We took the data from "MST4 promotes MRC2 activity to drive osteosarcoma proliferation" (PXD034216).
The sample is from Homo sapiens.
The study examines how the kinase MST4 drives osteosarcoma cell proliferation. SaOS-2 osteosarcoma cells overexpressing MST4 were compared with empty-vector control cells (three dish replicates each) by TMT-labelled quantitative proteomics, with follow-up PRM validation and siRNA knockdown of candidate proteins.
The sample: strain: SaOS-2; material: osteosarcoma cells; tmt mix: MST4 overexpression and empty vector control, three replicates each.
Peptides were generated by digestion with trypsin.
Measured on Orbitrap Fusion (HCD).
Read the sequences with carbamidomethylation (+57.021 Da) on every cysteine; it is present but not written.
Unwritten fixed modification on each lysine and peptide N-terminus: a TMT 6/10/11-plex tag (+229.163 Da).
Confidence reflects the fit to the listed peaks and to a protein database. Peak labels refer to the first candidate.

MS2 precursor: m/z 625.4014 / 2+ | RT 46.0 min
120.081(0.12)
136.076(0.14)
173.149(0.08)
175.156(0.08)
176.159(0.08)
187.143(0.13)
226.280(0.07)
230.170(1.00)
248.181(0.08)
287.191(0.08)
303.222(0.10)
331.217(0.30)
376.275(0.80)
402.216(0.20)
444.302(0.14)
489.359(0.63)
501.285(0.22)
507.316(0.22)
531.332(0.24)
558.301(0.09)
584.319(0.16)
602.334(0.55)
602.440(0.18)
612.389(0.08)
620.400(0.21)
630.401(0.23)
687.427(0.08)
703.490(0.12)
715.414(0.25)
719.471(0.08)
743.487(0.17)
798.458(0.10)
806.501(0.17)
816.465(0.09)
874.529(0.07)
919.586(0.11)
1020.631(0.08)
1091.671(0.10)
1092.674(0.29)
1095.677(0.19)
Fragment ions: {"230.17": "whole tag", "303.22": "a1", "331.22": "b1", "376.28": "y1", "444.30": "b2", "507.32": "y2", "531.33": "b3", "612.39": "b4-H2O", "620.40": "y3", "630.40": "b4", "719.47": "y4", "743.49": "b5", "806.50": "y5", "874.53": "b6", "919.59": "y6"}
ID: TISVIMK
Certainty: almost certain, 99%
PTMs: only the fixed ones | Chemical formula: C51[13C]8H106N10[15N]2O14S | Precursor mass error: +0.1 ppm | Bond coverage: 6 of 6 | Protein: Sulfide:quinone oxidoreductase, mitochondrial (SQOR, Q9Y6N5) | Location: 359-365 | Organism: Homo sapiens | Observed mass: 1248.788 Da | Residues the ladder does not order: none